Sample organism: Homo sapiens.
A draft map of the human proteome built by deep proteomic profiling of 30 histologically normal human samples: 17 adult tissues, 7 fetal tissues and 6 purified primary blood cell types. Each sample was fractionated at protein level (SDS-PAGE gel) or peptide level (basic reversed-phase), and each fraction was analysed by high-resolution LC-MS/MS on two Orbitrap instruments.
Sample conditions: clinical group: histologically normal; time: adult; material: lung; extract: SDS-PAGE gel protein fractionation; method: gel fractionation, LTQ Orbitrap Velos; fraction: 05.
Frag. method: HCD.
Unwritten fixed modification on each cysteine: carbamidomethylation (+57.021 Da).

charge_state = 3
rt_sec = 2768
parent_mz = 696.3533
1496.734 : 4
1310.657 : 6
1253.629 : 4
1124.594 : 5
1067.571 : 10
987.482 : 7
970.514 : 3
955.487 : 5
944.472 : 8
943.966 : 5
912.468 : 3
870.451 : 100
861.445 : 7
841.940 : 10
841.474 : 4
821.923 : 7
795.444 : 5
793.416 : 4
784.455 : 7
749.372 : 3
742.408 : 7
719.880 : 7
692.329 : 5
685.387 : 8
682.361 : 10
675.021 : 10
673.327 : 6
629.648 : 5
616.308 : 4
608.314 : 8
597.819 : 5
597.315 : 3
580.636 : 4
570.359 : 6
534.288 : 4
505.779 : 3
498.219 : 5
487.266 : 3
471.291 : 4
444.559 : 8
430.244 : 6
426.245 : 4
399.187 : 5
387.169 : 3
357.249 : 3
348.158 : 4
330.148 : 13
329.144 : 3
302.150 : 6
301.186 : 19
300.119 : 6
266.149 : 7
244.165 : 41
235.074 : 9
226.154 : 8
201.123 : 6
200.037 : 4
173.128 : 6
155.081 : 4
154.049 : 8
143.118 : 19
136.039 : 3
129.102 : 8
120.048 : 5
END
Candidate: ISM[Oxidation]PGFKGEGPDVDVNLPKA
Est. probability: 99%
Modifications: oxidation on M3 | Chemical formula: C92H147N23O30S | Error: -1.2 ppm | Matched intensity: 48% | Bond coverage: 11 of 19 | Precursor neutral mass: 2086.038 Da
Interpreted peaks:
a2	173.128
b2	201.123
int(PGF)	302.150
int(DVN)	329.144
b3-H2O	330.148
b3	348.158
int(PGFK)	430.244
int(PGFKG)	487.266
y10(2+)	534.288
y17(3+)	580.636
int(PGFKGE)	616.308
y18(3+)	629.648
parent-CH4SO(3+)	675.021
y14(2+)	719.880
y15(2+)	793.416
y16(2+)	821.923
y17-H2O(2+)	861.445
y17(2+)	870.451
y18(2+)	943.966
y18(2+) M+1	944.472
y19-CH4SO(2+)	955.487
y9	970.514
y19(2+)	987.482
y10	1067.571
y11	1124.594
y12	1253.629
y13	1310.657